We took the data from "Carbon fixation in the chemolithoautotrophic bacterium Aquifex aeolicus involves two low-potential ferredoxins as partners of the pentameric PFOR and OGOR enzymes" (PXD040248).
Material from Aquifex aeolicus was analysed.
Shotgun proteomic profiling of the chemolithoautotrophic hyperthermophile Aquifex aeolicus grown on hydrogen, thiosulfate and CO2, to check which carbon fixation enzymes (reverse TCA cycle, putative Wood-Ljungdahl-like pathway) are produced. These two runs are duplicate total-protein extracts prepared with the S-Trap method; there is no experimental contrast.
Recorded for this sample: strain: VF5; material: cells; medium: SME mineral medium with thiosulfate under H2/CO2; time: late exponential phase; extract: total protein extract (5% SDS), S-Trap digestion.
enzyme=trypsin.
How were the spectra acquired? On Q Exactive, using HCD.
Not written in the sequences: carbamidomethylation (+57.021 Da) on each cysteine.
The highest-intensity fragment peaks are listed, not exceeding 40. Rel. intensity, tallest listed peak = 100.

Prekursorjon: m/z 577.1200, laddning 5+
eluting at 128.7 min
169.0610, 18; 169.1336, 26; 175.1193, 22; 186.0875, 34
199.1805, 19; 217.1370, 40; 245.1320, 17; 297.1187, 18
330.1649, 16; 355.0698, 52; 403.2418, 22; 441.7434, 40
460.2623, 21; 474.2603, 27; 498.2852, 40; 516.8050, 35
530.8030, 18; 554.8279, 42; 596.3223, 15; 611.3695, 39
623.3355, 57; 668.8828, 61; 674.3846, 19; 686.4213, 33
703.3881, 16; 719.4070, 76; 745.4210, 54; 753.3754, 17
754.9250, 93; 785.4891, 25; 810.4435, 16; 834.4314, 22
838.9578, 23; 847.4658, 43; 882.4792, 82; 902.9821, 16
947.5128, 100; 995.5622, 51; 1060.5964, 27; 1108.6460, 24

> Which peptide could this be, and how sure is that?
IMIHQPLGGIQGQATDIIIHAEEIKR
Chance of being right: 0.99
Could also be: none close

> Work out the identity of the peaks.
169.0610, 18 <unknown>; 169.1336, 26 <unknown>; 175.1193, 22 <y1>; 186.0875, 34 <int. QG>
199.1805, 19 <unknown>; 217.1370, 40 <a2>; 245.1320, 17 <b2>; 297.1187, 18 <unknown>
330.1649, 16 <int. TDI>; 355.0698, 52 <unknown>; 403.2418, 22 <unknown>; 441.7434, 40 <y7 2+>
460.2623, 21 <unknown>; 474.2603, 27 <b9 2+>; 498.2852, 40 <y8 2+>; 516.8050, 35 <unknown>
530.8030, 18 <b10 2+>; 554.8279, 42 <y9 2+>; 596.3223, 15 <unknown>; 611.3695, 39 <y10 2+>
623.3355, 57 <b5>; 668.8828, 61 <y11 2+>; 674.3846, 19 <y5>; 686.4213, 33 <unknown>
703.3881, 16 <unknown>; 719.4070, 76 <y12 2+>; 745.4210, 54 <y6>; 753.3754, 17 <unknown>
754.9250, 93 <y13 2+>; 785.4891, 25 <unknown>; 810.4435, 16 <y14-NH3 2+>; 834.4314, 22 <unknown>
838.9578, 23 <y15-NH3 2+>; 847.4658, 43 <y15 2+>; 882.4792, 82 <y7>; 902.9821, 16 <y16-NH3 2+>
947.5128, 100 <b9>; 995.5622, 51 <y8>; 1060.5964, 27 <b10>; 1108.6460, 24 <y9>

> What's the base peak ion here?
The signal at m/z 947.5128 corresponds to b9, namely the first 9 residues (IMIHQPLGG), charge 1+.

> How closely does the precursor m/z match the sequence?
The calculated m/z is 577.1202, so the error is -0.3 ppm.

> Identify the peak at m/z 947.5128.
mz=947.5128; ion=b9; description=the first 9 residues (IMIHQPLGG), charge 1+